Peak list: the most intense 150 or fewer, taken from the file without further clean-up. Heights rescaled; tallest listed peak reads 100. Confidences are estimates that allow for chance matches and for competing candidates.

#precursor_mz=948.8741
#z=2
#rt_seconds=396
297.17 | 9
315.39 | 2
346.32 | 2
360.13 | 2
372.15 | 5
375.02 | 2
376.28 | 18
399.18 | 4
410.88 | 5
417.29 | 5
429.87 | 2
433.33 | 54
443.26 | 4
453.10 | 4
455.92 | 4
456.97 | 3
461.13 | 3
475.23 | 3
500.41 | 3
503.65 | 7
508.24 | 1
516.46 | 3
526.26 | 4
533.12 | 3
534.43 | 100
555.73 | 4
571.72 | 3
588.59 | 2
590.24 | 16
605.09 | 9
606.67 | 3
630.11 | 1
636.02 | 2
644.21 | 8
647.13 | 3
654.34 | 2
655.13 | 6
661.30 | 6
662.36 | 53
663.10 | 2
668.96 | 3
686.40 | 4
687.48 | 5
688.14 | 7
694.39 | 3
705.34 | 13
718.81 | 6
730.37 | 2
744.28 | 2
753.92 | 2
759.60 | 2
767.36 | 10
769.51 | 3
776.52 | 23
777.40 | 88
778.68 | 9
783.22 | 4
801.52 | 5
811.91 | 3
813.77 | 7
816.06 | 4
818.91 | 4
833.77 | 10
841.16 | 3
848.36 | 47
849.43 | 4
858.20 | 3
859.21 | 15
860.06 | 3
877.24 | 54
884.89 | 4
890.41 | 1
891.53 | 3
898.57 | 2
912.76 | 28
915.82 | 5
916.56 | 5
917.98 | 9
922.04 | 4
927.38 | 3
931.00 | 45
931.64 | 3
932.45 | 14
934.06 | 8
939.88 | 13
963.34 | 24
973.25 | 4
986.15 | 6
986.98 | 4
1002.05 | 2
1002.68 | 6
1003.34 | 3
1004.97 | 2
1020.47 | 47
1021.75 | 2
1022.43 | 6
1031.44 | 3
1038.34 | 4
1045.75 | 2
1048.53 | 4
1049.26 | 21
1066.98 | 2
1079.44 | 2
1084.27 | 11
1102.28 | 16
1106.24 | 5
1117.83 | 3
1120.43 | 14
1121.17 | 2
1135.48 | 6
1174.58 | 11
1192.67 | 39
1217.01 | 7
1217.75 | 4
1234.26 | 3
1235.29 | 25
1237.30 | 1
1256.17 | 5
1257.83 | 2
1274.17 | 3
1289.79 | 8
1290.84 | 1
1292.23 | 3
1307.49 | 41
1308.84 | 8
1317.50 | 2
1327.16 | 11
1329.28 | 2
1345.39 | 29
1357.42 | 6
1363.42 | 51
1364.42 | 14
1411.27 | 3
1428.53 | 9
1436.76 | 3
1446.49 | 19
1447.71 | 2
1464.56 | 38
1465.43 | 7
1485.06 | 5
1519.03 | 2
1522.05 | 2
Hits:
- DDDDEDGDGDADGATGK[TMT6plex] (99%)
Modifications: a TMT 6/10/11-plex tag on K17 | Molecular formula: C69[13C]4H110N19[15N]O39 | Monoisotopic mass: 1895.7344 Da | Error: -0.4 ppm | Matched intensity: 65% | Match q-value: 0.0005 | Protein: Methionine aminopeptidase 2 (Metap2, O08663) | Measured neutral mass: 1895.734 Da
Explained peaks: 376.28 (y1); 433.33 (y2); 534.43 (y3); 662.36 (y5); 777.40 (y6); 848.36 (y7); 963.34 (y8); 1020.47 (y9); 1135.48 (y10); 1192.67 (y11); 1307.49 (y12); 776.52 (y14^2); 833.77 (y15^2); 461.13 (b4); 590.24 (b5); 705.34 (b6); 877.24 (b8); 1049.26 (b10); 1120.43 (b11); 1235.29 (b12); 1363.42 (b14); 1464.56 (b15); 1174.58 (y11-H2O); 767.36 (y14-H2O^2); 744.28 (b7-H2O); 859.21 (b8-H2O); 1102.28 (b11-H2O); 1345.39 (b14-H2O); 1446.49 (b15-H2O); 939.88 (p-H2O^2); 849.43 (y7 13C); 860.06 (b8-H2O 13C); 1364.42 (b14 13C); 1465.43 (b15 13C)

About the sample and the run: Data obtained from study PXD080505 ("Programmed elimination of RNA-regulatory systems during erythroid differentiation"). Species listed for the study: Homo sapiens and Mus musculus. The sample: material: sorted blood reticulocytes; method: TMT multiplexed, SPS-MS3 with FAIMS; fraction: BPRP fraction 01. Proteins were proteolysed with trypsin. The fragments were produced by CID. Fragment m/z values are accurate only to about 0.5.